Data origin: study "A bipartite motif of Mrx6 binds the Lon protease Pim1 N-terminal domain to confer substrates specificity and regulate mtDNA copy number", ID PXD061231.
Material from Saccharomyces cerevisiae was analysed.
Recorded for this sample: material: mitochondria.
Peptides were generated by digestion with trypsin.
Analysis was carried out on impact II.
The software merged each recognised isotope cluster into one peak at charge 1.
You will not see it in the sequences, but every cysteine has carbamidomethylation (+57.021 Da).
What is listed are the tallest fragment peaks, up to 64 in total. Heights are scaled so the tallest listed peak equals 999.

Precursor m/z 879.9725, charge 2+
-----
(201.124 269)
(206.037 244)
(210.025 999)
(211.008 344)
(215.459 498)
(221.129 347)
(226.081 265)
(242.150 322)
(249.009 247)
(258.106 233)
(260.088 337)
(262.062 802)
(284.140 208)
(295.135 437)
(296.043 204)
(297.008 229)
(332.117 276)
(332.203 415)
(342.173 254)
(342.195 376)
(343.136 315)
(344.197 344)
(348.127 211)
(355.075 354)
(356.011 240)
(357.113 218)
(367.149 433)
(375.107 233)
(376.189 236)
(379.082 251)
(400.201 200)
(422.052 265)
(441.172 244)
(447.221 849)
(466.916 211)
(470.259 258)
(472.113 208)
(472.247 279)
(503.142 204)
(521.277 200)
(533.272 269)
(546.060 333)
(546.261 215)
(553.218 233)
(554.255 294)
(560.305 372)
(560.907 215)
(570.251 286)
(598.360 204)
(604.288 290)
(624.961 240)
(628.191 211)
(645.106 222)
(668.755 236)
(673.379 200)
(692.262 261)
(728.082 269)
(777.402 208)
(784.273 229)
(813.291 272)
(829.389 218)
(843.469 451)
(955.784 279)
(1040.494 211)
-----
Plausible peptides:
* IAFLDLQDGTSVNPLR - very likely
Modified residues: none
Elemental formula: C78H127N21O25
Theoretical neutral mass: 1757.9312 Da
Mass error: -0.4 ppm
Intensity explained: 9%
Cleavages seen: 5 of 15
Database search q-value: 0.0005
Protein: Asparagine--tRNA ligase, mitochondrial (SLM5, P25345)
Residues: 49-64
Protein's organism: Saccharomyces cerevisiae
Residues whose order the peaks leave open: I1-F3, L4-D5, Q7-D8, G9-S11, V12-R16
Ions assigned:
y8	843.469
b3	332.203
b5	560.305
y5	598.360
b6	673.379